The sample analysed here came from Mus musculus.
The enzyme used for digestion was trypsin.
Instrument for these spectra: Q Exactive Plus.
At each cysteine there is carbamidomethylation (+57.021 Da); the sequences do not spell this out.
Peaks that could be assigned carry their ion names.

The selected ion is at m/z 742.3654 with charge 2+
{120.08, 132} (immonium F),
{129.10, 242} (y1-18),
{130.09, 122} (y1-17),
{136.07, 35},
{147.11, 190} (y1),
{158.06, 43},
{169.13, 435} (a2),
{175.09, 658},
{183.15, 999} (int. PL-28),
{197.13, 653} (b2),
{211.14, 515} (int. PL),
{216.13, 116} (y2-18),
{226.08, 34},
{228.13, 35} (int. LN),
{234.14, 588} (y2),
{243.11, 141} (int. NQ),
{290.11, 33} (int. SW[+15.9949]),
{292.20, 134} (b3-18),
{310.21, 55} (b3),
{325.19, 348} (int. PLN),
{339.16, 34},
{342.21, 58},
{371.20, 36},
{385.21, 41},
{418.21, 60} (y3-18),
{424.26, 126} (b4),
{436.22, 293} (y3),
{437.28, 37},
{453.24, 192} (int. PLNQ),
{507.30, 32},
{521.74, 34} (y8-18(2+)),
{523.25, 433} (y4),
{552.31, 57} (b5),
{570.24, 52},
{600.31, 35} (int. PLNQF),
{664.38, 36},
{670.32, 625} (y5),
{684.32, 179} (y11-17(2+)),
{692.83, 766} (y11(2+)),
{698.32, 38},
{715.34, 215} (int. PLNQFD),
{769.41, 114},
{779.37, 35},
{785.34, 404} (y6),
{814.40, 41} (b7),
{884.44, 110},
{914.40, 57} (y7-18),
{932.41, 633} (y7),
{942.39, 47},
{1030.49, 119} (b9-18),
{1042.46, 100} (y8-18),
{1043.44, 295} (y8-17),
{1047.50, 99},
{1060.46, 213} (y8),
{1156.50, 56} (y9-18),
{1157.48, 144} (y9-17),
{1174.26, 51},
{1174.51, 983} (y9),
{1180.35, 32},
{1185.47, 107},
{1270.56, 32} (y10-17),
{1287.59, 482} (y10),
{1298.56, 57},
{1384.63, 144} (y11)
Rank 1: VPLNQFDFSW[+15.9949]SK, probability 90%
Modifications: oxidation on W10; Monoisotopic mass: 1482.7143 Da; Precursor mass error: +1.3 ppm; Explained intensity: 87%; Backbone bonds with an ion: 11 of 11; Measured neutral mass: 1482.716 Da; Order not shown by the fragments: none